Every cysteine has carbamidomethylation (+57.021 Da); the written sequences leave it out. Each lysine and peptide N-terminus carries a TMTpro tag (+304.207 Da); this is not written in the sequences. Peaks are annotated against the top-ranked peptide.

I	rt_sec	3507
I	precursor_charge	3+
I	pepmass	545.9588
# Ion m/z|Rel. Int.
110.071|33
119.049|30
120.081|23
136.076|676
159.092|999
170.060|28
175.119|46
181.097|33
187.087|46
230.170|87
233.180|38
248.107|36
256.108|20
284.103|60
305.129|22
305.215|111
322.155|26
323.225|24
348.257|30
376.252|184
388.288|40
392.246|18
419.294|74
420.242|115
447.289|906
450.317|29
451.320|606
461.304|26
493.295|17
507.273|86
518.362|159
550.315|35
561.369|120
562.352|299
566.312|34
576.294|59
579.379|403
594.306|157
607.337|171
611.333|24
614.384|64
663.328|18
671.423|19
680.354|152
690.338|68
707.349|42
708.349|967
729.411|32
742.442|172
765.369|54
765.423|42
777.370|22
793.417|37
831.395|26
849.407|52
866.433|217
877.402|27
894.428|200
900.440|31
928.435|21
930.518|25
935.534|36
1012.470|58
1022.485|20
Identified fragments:
451.320: y(1) +K
579.379: y(2) +Q
742.442: y(3) +Y
420.242: b(1) +D
507.273: b(2) +S
594.306: b(3) +S
708.349: b(4) +N
894.428: b(5) +W
561.369: y(2)-H2O
562.352: y(2)-NH3
576.294: b(3)-H2O
690.338: b(4)-H2O
877.402: b(5)-NH3
392.246: a(1)
566.312: a(3)
680.354: a(4)
866.433: a(5)
136.076: immonium Y
159.092: immonium W
305.215: cleaved tag
Sequence: DSSNWYQK (very strong, 99%)
Modified residues: only the fixed ones
Molecular formula: C61[13C]14H112N14[15N]4O22
Calculated monoisotopic mass: 1634.8550 Da
Bonds covered: 7 of 7
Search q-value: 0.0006
From protein: Inositol polyphosphate 5-phosphatase OCRL (Ocrl, D3ZGS3)
Residues the ladder does not order: none

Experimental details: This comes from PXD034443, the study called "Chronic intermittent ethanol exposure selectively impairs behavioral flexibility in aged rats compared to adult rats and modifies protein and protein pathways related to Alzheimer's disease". Species of origin: Rattus norvegicus. Conditions of this sample: material: hippocampus; time: young adult (8 weeks old at start); tmt mix: ethanol gavage and water gavage rats; fraction: 4. Proteins were subjected to digestion with trypsin. Instrument = Q Exactive HF.